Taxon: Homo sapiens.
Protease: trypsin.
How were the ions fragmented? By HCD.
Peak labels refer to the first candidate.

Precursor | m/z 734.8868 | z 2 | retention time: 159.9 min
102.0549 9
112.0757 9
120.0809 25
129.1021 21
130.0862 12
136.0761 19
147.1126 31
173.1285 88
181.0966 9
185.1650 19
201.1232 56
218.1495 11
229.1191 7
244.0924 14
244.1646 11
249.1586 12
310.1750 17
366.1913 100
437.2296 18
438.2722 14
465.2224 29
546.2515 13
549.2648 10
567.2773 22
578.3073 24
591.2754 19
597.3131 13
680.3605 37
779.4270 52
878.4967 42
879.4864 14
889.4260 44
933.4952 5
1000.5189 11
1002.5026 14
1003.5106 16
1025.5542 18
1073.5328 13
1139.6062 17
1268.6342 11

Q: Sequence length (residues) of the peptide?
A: Residues: 12.

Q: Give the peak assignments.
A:
  173.1285 a2
  201.1232 b2
  779.4270 y6
  878.4967 y7
  680.3605 y5
  147.1126 y1
  120.0809 immonium F
  567.2773 y4
  129.1021 y1-H2O
  136.0761 immonium Y
  591.2754 b5
  1025.5542 y8
  1139.6062 y9
  310.1750 y2
  244.0924 int EN
  130.0862 y1-NH3
  549.2648 y4-H2O
  102.0549 immonium E

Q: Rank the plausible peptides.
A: SLENFVVLEQYK
Match confidence: 99%